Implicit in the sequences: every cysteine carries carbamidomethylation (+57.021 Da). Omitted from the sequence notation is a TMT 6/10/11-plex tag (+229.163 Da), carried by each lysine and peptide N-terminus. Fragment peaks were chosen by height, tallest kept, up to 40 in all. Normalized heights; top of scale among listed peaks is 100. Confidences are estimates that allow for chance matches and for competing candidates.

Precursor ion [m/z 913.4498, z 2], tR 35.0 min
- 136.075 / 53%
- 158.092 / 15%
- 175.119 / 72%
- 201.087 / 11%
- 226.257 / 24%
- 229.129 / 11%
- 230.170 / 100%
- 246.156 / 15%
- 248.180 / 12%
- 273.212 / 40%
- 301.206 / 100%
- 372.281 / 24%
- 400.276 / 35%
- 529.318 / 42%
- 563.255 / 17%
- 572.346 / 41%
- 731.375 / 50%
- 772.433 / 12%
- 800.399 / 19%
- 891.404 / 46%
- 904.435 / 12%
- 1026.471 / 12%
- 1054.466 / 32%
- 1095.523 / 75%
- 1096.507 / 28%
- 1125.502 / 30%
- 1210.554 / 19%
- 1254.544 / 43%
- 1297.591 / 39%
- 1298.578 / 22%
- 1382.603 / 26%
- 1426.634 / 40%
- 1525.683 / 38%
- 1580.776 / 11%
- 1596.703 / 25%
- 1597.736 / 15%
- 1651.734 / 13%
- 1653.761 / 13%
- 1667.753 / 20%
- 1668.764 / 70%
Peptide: AVESDCYAEQVVAR [confident, 99%]
Monoisotopic mass: 1824.8879 Da; Mass error: -1.6 ppm; Cleavages seen: 12 of 13; Protein's organism: Homo sapiens; Precursor neutral mass: 1824.885 Da
Assignments: y1 (175.119); y2 (246.156); y5 (572.346); y7 (772.433); y9 (1095.523); y10 (1210.554); y11 (1297.591); y12 (1426.634); y13 (1525.683); b1 (301.206); b2 (400.276); b3 (529.318); b5 (731.375); b6 (891.404); b7 (1054.466); b8 (1125.502); b9 (1254.544); b10 (1382.603); y1-NH3 (158.092); y2-NH3 (229.129); a1 (273.212); a2 (372.281); a7 (1026.471); precursor-H2O++ (904.435); int AE (201.087); imm(Y) (136.075); tag ion (230.170)

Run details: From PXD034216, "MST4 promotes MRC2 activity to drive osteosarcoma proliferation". Origin (species): Homo sapiens. Cleavage enzyme: trypsin. Recorded with HCD fragmentation (instrument: Orbitrap Fusion).